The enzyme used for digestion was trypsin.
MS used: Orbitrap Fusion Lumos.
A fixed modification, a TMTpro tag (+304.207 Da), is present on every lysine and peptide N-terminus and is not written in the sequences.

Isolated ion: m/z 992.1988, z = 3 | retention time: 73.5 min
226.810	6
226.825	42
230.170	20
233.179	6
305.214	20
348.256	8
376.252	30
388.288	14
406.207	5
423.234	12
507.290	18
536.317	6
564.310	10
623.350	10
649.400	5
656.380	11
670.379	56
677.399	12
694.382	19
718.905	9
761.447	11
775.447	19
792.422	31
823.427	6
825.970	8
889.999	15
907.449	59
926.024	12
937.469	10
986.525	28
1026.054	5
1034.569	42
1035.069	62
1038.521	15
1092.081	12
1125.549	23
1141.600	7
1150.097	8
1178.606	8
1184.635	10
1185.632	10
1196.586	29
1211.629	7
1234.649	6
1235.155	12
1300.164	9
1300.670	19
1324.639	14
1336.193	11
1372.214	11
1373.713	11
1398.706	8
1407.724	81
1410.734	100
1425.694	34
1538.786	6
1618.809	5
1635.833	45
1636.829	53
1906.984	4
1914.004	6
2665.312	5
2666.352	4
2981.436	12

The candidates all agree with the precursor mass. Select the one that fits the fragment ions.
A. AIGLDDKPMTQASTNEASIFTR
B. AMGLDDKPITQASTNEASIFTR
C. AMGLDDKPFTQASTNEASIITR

The answer is B, AMGLDDKPITQASTNEASIFTR. The b and y ion matches total 16 for A, 28 for B and 14 for C.

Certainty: 99%
Peak identities: 305.21: tag ion; 348.26: a1; 376.25: b1; 406.21: y3-17; 423.23: y3; 507.29: b2; 536.32: y4; 564.31: b3; 623.35: y5; 649.40: a4; 670.38: b7^2+; 677.40: b4; 694.38: y6; 718.91: b8^2+; 775.45: b9^2+; 792.42: b5; 823.43: y7; 825.97: b10^2+; 890.00: b11^2+; 907.45: b6; 937.47: y8; 986.53: p-17^3+; 1026.05: y16-17^2+; 1034.57: y16^2+; 1035.07: y16^2+ M+1; 1038.52: y9; 1092.08: y17^2+; 1125.55: y10; 1196.59: y11; 1211.63: b18-17^2+; 1234.65: y20^2+; 1235.16: y20^2+ M+1; 1300.16: y21^2+; 1300.67: y21^2+ M+1; 1324.64: y12; 1425.69: y13; 1538.79: y14; 1618.81: y15-17; 1635.83: y15; 1636.83: y15 M+1